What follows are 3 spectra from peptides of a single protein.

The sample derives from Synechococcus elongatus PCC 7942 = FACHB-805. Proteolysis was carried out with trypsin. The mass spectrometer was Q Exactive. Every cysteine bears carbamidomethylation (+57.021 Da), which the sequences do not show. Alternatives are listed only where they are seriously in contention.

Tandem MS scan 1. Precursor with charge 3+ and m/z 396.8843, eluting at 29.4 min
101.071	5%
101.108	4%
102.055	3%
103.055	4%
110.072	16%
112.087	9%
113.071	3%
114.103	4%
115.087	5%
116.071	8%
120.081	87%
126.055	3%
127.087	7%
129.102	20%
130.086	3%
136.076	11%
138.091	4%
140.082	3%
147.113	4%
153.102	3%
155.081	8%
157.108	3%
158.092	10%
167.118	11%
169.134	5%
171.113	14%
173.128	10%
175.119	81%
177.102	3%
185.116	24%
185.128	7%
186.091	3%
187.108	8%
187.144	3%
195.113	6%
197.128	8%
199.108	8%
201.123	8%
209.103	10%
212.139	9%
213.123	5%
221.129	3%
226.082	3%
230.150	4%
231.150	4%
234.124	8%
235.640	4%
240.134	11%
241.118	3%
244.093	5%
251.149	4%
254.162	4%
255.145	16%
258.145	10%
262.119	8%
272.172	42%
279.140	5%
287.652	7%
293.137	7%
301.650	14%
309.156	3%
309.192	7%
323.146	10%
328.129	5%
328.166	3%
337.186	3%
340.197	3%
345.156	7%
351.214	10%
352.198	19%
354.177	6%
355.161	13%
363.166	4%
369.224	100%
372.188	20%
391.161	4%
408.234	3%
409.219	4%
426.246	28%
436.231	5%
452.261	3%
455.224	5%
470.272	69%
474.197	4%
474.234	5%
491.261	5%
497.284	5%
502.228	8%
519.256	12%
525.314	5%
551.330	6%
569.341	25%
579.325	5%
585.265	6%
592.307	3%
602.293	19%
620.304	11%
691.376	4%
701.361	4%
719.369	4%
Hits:
#1 KENFTVTPPR, probability 0.99
Fragment ions: 101.108 [a(1)], 102.055 [immonium E], 112.087 [immonium R-NH3], 120.081 [immonium F], 157.108 [y(1)-H2O], 158.092 [y(1)-NH3], 167.118 [internal PP-CO], 171.113 [internal TP-CO], 173.128 [internal TV-CO], 175.119 [y(1)], 185.116 [y(3)^2+], 195.113 [internal PP], 199.108 [internal TP], 201.123 [internal TV], 226.082 [internal EN-H2O], 230.150 [a(2)], 234.124 [internal NF-CO], 235.640 [y(4)^2+], 240.134 [b(2)-H2O], 241.118 [b(2)-NH3], 244.093 [internal EN], 254.162 [y(2)-H2O], 255.145 [y(2)-NH3], 258.145 [b(2)], 262.119 [internal NF], 272.172 [y(2)], 301.650 [b(5)-H2O^2+], 345.156 [internal NFT-H2O], 351.214 [y(3)-H2O], 352.198 [y(3)-NH3], 354.177 [b(3)-H2O], 355.161 [b(3)-NH3], 363.166 [internal NFT], 369.224 [y(3)], 372.188 [b(3)], 391.161 [internal ENF], 452.261 [y(4)-H2O], 470.272 [y(4)], 491.261 [a(4)], 502.228 [b(4)-NH3], 519.256 [b(4)], 551.330 [y(5)-H2O], 569.341 [y(5)], 592.307 [a(5)], 602.293 [b(5)-H2O], 620.304 [b(5)], 691.376 [a(6)], 701.361 [b(6)-H2O], 719.369 [b(6)]

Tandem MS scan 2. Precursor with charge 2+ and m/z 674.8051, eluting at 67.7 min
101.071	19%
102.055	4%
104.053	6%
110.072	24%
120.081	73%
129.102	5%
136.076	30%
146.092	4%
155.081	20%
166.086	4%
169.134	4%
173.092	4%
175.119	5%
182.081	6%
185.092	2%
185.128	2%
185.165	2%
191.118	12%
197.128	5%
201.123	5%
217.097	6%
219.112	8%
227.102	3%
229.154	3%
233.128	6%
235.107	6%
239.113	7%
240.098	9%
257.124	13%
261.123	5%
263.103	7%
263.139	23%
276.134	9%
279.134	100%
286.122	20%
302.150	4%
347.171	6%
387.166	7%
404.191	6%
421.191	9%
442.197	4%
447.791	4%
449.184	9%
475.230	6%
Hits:
#1 AFQQFPGMYPY, probability 0.99
Fragment ions: 101.071 [immonium Q], 104.053 [immonium M], 120.081 [immonium F], 136.076 [immonium Y], 155.081 [internal PG], 182.081 [y(1)], 191.118 [a(2)], 219.112 [b(2)], 257.124 [internal QQ], 261.123 [y(2)-H2O], 276.134 [internal FQ], 279.134 [y(2)], 286.122 [internal PGM], 302.150 [internal FPG], 347.171 [b(3)], 404.191 [internal FQQ], 442.197 [y(3)], 449.184 [internal PGMY], 475.230 [b(4)]

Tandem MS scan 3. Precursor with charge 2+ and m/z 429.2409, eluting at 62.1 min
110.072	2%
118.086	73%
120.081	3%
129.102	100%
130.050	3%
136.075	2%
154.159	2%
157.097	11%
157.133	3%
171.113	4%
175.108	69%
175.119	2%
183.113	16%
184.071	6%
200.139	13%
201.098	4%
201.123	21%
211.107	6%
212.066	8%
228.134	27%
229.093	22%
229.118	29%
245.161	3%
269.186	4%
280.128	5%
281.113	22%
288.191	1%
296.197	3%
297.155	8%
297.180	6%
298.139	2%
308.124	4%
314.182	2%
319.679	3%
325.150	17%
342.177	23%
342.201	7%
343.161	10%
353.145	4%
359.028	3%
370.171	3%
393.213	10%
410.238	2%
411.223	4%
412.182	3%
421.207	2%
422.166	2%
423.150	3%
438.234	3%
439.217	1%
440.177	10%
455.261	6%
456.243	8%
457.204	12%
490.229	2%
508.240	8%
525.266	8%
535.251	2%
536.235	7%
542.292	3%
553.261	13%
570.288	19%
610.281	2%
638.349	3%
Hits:
#1 LDLNNIGV, probability 0.99
Fragment ions: 118.086 [y(1)], 157.097 [y(2)-H2O], 175.108 [y(2)], 201.123 [a(2)], 211.107 [b(2)-H2O], 229.118 [b(2)], 288.191 [y(3)], 342.177 [internal LNN], 342.201 [b(3)], 343.161 [internal DLN], 438.234 [b(4)-H2O], 439.217 [b(4)-NH3], 455.261 [internal LNNI], 456.243 [b(4)], 457.204 [internal DLNN], 542.292 [a(5)], 553.261 [b(5)-NH3], 570.288 [b(5)]

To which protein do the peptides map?
Photosystem II extrinsic protein U (psbU, Q31M07).

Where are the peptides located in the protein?
LDLNNIGV (58-65), AFQQFPGMYPY (67-77), KENFTVTPPR (111-120).

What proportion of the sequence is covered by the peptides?
In residues: 29 of 136, or 21%.